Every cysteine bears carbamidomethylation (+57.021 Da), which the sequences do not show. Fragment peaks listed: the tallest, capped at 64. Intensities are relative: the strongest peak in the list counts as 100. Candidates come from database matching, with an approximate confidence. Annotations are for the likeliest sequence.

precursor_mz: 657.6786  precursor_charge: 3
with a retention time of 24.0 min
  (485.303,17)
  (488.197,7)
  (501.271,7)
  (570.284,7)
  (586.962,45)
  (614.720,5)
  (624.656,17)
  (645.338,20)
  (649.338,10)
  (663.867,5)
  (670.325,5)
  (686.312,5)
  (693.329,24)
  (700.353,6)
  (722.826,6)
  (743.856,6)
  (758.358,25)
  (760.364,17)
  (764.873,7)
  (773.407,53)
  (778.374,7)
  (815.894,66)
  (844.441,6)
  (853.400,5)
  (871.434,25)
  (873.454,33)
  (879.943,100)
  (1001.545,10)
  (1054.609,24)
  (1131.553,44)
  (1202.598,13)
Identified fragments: 879.943 (y16²⁺), 815.894 (y15²⁺), 586.962 (y16³⁺), 873.454 (y8), 871.434 (y16-NH3²⁺), 645.338 (y6), 624.656 (y17³⁺), 485.303 (y5), 760.364 (y7), 1001.545 (y9), 501.271 (y9²⁺), 488.197 (internal KDEN(deam)), 700.353 (b6), 743.856 (b13²⁺), 853.400 (b8-H2O)
Shortlist: {"VIKDEN(deam)GNVKLDCPAIGK": "likely"}
Precursor neutral mass: 1970.014 Da

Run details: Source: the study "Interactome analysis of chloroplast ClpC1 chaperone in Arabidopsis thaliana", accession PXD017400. The biological source of the sample is Arabidopsis thaliana. Recorded for this sample: material: rosette leaf, StrepTactin affinity eluate. Enzyme: trypsin. The instrument in this experiment was Q Exactive.